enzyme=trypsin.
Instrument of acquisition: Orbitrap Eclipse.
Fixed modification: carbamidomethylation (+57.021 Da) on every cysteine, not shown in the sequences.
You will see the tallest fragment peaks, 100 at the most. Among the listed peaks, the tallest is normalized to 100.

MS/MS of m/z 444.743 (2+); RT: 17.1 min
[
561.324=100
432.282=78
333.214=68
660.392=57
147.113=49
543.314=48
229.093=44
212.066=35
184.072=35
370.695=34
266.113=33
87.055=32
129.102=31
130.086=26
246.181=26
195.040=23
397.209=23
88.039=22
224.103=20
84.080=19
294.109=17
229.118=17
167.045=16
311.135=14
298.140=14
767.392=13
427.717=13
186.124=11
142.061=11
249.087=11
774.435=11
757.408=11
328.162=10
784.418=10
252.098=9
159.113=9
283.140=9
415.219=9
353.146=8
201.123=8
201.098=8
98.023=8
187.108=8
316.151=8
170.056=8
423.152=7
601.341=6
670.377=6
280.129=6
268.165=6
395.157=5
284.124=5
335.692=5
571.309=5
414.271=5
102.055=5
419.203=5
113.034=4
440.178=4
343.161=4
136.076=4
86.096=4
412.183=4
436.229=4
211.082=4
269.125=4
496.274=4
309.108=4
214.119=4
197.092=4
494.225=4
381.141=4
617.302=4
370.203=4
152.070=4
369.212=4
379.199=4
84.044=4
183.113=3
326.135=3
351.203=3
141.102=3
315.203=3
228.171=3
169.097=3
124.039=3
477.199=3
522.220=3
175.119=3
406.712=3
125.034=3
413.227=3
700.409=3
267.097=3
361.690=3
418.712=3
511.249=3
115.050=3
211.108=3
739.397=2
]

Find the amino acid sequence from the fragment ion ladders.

The precursor at m/z 444.743, charge 2+, has a neutral mass of 887.471 Da.

Series: y; read from: C-terminus; start: water plus a proton (19.018):
y1 147.113: +128.095 = K
y2 246.181: +99.068 = V
y3 333.214: +87.033 = S
y4 432.282: +99.068 = V
y5 561.324: +129.042 = E
y6 660.392: +99.068 = V
y7 774.435: +114.043 = N
MH+ - last y ion: 114.04 = N

Series: b; read from: N-terminus; start: a proton (1.007):
b2 229.093: +228.086 = maybe M + P, or N + N; order not shown
b3 328.162: +99.069 = V

The peptide comes out as NNVEVSVK, calculated mass 887.471 Da.

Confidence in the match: 99%
Marked peaks: imm E-H2O (84.044) | imm K-NH3 (84.080) | a1 (87.055) | imm E (102.055) | y1-H2O (129.102) | y1-NH3 (130.086) | y1 (147.113) | int. VS-CO (159.113) | int. VS-H2O (169.097) | int. NV-CO (186.124) | int. VS (187.108) | a2 (201.098) | int. VE-CO (201.123) | b2-H2O (211.082) | int. VE-H2O (211.108) | b2-NH3 (212.066) | int. NV (214.119) | y2-H2O (228.171) | b2 (229.093) | int. VE (229.118) | y2 (246.181) | int. EVS-H2O (298.140) | b3-NH3 (311.135) | y3-H2O (315.203) | int. EVS (316.151) | b3 (328.162) | y3 (333.214) | int. NVE (343.161) | y4-H2O (414.271) | int. VEVS (415.219) | y4 (432.282) | p-NH3²⁺ (436.229) | b4-NH3 (440.178) | y5-H2O (543.314) | y5 (561.324) | y6 (660.392) | y7-NH3 (757.408) | y7 (774.435)